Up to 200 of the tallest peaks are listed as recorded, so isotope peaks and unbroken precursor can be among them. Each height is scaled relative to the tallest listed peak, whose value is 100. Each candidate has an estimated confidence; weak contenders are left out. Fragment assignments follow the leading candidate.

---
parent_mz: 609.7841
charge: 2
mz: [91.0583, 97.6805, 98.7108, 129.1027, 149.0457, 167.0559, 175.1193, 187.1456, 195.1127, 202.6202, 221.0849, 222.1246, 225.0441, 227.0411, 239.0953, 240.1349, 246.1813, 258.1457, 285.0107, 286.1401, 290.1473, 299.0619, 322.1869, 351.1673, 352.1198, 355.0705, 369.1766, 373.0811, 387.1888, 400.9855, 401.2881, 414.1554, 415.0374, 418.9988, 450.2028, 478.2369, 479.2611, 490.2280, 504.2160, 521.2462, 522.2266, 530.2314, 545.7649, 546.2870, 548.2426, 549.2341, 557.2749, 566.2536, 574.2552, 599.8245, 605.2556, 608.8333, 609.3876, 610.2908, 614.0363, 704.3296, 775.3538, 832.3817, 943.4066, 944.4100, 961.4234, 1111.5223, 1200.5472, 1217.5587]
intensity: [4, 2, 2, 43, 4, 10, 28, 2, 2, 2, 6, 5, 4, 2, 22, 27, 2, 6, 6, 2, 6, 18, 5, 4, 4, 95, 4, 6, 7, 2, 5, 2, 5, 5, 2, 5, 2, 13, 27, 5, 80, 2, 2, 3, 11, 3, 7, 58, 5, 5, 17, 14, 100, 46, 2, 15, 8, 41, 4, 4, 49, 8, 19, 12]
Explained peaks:
| m/z | ion |
|---|---|
| 961.4234 | y9 |
| 832.3817 | y8 |
| 175.1193 | y1 |
| 240.1349 | b2-H2O |
| 605.2556 | y5 |
| 704.3296 | y6 |
| 490.2280 | y4 |
| 775.3538 | y7 |
| 387.1888 | b3 |
| 290.1473 | y2 |
| 258.1457 | b2 |
| 944.4100 | y9-H2O isotope |
| 943.4066 | y9-H2O |
| 369.1766 | b3-H2O |
| 286.1401 | internal AVD |
Proposed peptides:
1) EKEGAVDAEDR [near certain]
Molecular formula: C48H79N15O22; Calculated mass: 1217.5524 Da; Explained intensity: 25%; Bonds covered: 8 of 10; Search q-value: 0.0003

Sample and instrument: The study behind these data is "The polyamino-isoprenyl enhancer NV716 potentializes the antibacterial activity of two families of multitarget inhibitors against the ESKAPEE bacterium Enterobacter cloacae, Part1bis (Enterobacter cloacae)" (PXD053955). The sample comes from Enterobacter cloacae. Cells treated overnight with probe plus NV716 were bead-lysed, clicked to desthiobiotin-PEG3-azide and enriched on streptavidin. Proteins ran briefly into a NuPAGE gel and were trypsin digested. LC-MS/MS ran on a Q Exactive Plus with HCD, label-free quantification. The digest was prepared with trypsin. Data were collected on Q Exactive Plus. The peak lists were processed by MaxQuant, which moves fragments of known charge to their 1+ m/z.